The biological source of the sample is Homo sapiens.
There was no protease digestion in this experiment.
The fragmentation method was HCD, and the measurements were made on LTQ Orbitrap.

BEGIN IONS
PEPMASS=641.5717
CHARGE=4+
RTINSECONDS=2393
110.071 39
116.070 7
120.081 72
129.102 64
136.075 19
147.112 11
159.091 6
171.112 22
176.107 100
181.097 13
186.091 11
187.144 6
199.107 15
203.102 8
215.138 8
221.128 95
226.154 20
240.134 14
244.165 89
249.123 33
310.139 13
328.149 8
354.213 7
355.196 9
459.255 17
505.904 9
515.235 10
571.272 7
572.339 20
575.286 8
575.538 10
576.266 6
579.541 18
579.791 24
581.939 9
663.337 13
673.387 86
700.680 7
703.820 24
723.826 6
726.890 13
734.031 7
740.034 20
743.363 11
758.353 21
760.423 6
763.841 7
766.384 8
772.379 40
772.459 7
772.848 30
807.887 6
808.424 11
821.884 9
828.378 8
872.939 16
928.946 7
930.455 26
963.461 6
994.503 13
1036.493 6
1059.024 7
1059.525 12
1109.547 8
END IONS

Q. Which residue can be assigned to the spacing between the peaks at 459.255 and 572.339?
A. Gap: 113.084 | Match: leucine or isoleucine (L/I) | Residue mass: 113.084

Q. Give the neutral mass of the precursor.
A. 2562.258 Da, from (m/z − 1.00728) × 4.

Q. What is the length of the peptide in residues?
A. Its length is 22 residues.

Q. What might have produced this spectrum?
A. FTPTEKDEYACRVNHVTLSQPK [very strong]

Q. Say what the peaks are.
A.
* 110.071 = imm H
* 120.081 = imm F
* 129.102 = y1-H2O
* 136.075 = imm Y
* 147.112 = y1
* 171.112 = int(TP-CO)
* 181.097 = int(TP-H2O)
* 187.144 = int(TL-CO)
* 199.107 = int(TP)
* 215.138 = int(TL)
* 221.128 = a2
* 226.154 = y2-H2O
* 244.165 = y2
* 249.123 = b2
* 310.139 = int(PTE-H2O)
* 328.149 = int(PTE)
* 354.213 = y3-H2O
* 355.196 = y3-NH3
* 459.255 = y4
* 571.272 = int(PTEKD)
* 572.339 = y5
* 576.266 = b5
* 579.541 = y20 4+
* 579.791 = y20 4+ M+1
* 663.337 = y17 3+
* 673.387 = y6
* 726.890 = y13 2+
* 740.034 = y19 3+
* 772.379 = y20 3+
* 772.459 = y7
* 808.424 = y14 2+
* 872.939 = y15 2+
* 930.455 = y16 2+
* 994.503 = y17 2+
* 1059.024 = y18 2+
* 1059.525 = y18 2+ M+1
* 1109.547 = y19 2+